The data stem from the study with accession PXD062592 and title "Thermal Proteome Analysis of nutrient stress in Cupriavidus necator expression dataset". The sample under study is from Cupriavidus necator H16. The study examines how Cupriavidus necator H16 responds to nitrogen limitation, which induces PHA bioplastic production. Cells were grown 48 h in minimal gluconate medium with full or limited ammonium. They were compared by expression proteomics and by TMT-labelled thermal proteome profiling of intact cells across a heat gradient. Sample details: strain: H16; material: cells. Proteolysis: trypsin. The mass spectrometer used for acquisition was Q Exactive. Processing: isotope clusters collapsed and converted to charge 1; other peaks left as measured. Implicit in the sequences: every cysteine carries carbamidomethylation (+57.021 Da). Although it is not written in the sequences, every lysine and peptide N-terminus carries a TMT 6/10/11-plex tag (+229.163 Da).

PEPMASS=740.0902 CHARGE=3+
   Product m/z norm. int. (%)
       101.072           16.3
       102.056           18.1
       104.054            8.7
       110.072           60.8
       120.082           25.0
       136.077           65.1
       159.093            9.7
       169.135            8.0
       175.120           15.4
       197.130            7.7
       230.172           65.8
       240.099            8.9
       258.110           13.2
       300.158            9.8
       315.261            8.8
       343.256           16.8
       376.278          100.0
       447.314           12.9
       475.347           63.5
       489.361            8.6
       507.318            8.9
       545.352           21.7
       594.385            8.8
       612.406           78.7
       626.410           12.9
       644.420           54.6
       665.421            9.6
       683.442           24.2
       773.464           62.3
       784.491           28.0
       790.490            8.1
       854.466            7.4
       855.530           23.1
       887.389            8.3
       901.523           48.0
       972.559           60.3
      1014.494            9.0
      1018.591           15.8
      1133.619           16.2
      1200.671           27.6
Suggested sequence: ITTVQ(deam)QAIDYATAHVK
Confidence: near certain
Modified residues: deamidation on Q5
Cleavages seen: 14 of 15
Source protein: Acyl carrier protein (acpP, Q0K8M2)
Residues: 63-78
Taxon: Cupriavidus necator
Order not shown by the fragments: none
Fragment matches: 101.072 -> imm Q, 110.072 -> imm H, 136.077 -> imm Y, 230.172 -> tag ion, 258.110 -> int(Q(deam)Q), 300.158 -> int(AID), 315.261 -> a(1), 343.256 -> b(1), 376.278 -> y(1), 475.347 -> y(2), 545.352 -> b(3), 612.406 -> y(3), 626.410 -> b(4)-H2O, 644.420 -> b(4), 683.442 -> y(4), 773.464 -> b(5), 784.491 -> y(5), 855.530 -> y(6), 901.523 -> b(6), 972.559 -> b(7), 1018.591 -> y(7), 1133.619 -> y(8), 1200.671 -> b(9)